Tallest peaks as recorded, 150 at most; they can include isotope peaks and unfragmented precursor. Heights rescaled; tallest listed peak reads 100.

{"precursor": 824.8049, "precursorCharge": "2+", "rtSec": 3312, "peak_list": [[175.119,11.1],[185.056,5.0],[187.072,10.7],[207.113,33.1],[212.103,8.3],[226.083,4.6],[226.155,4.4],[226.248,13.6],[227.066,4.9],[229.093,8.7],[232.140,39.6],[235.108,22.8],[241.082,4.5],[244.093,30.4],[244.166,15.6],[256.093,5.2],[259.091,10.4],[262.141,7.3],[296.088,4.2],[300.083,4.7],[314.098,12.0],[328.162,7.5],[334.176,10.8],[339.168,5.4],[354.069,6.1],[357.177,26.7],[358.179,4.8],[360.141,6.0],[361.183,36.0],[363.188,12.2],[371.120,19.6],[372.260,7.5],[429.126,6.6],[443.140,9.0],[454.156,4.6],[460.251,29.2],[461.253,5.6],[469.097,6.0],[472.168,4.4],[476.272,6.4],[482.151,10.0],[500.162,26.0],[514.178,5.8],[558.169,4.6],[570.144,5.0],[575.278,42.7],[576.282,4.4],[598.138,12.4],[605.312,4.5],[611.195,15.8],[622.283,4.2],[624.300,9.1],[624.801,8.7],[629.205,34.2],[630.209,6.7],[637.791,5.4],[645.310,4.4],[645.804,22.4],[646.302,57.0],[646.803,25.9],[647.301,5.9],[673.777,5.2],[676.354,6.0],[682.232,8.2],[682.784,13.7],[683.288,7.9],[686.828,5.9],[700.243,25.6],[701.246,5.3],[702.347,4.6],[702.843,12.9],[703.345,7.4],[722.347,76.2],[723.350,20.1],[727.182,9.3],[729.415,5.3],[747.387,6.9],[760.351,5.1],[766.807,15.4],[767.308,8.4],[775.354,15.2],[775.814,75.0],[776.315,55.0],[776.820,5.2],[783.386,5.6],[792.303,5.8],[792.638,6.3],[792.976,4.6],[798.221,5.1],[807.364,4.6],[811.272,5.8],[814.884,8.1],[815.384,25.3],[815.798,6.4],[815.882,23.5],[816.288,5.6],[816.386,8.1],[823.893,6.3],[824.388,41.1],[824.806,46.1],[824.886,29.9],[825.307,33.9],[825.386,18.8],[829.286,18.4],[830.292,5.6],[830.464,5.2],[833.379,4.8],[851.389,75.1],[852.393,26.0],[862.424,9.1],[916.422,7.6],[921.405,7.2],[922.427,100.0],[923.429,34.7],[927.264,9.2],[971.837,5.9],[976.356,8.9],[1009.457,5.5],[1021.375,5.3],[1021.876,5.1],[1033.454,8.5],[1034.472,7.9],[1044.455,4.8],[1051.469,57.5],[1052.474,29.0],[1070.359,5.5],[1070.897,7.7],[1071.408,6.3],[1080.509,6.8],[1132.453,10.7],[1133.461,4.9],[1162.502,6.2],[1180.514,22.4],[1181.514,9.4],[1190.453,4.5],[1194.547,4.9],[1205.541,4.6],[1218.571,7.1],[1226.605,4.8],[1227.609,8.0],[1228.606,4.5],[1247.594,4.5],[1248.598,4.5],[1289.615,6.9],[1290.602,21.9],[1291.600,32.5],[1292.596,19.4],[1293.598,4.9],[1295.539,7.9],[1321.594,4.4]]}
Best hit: ADS(ph)DEEAEFDVEGR (99%)
Modified residues: phosphorylation on S3
Elemental formula: C63H94N17O33P
Calculated mass: 1647.5938 Da
Precursor mass error: +0.9 ppm
Share of listed intensity explained: 53%
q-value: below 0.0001
Precursor neutral mass: 1647.595 Da
Annotated peaks: 922.427 = y8, 722.347 = y6, 851.389 = y7, 775.814 = parent-H3PO4++, 1051.469 = y9, 776.315 = parent-H3PO4++ M+1, 824.806 = parent++, 575.278 = y5, 232.140 = y2, 361.183 = y3, 923.429 = y8 M+1, 629.205 = b6-H3PO4, 825.307 = parent++ M+1, 460.251 = y4, 1052.474 = y9 M+1, 852.393 = y7 M+1, 500.162 = b5-H3PO4, 700.243 = b7-H3PO4, 1180.514 = y10, 723.350 = y6 M+1, 371.120 = b4-H3PO4, 829.286 = b8-H3PO4, 682.784 = y12-H3PO4++, 598.138 = b5, 175.119 = y1, 187.072 = b2, 259.091 = internal-EE, 1181.514 = y10 M+1, 727.182 = b6, 927.264 = b8, 976.356 = b9-H3PO4, 1033.454 = y9-H2O, 683.288 = y12-H3PO4++ M+1, 1295.539 = y11, 630.209 = b6-H3PO4 M+1, 815.798 = parent-H2O++, 1162.502 = y10-H2O, 354.069 = b3, 469.097 = b4, 461.253 = y4 M+1, 830.292 = b8-H3PO4 M+1, 816.288 = parent-NH3++, 701.246 = b7-H3PO4 M+1, 256.093 = b3-H3PO4, 776.820 = parent-H3PO4++ M+2, 798.221 = b7, 570.144 = a5, 833.379 = y7-H2O, 241.082 = internal-EE-H2O, 1190.453 = b11-H3PO4, 576.282 = y5 M+1
Probably co-isolated: QDLPNAM(ox)NAAEITDK (2+, m/z 823.89): 244.093 = b2, 262.141 = y2, 357.177 = b3, 363.188 = y3, 476.272 = y4, 605.312 = y5, 676.354 = y6, 747.387 = y7, 1290.602 = y12

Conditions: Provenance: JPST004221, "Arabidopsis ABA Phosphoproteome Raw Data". Species: Arabidopsis thaliana. Sample conditions: strain: Col-0; genotype: wild type; material: root; treatment: abscisic acid (ABA); dose: 50 µM; time: 0 min; extract: phosphopeptide enrichment (HAMMOC). Digestion of the proteins employed trypsin. Acquisition details: instrument Q Exactive, fragmentation HCD.